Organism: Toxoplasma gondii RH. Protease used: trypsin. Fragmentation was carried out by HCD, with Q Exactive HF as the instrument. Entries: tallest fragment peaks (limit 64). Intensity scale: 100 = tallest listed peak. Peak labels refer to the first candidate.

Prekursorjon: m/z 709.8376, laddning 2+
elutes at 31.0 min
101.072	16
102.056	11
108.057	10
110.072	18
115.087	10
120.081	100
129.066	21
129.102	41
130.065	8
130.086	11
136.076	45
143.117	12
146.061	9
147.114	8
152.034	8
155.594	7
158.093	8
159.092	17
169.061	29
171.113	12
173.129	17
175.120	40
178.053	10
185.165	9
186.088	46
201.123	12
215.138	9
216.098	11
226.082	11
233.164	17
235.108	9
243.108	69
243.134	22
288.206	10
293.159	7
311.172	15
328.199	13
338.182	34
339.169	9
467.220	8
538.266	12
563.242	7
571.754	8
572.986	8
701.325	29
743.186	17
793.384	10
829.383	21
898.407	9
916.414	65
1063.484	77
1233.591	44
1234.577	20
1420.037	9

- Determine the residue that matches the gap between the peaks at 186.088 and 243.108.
  The residue matching the gap of 57.020 is glycine (G), residue mass 57.021.

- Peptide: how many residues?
  A total of 12 residues.

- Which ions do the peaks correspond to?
  y1 (175.120) | y2 (338.182) | y3 (467.220) | y4 (538.266) | y5 (701.325) | y6 (829.383) | y7 (916.414) | y8 (1063.484) | y10 (1233.591) | b2 (186.088) | b3 (243.108) | y7-H2O (898.407) | b2-NH3 (169.061) | b3-NH3 (226.082) | b4-NH3 (339.169) | a2 (158.093) | internal GL-CO (143.117) | internal GL (171.113) | internal SQ (216.098) | internal FS (235.108) | imm Q (101.072) | imm E (102.056) | imm F (120.081) | imm Y (136.076)

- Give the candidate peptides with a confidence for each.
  {"GQGLFSQYAEYR": 0.99}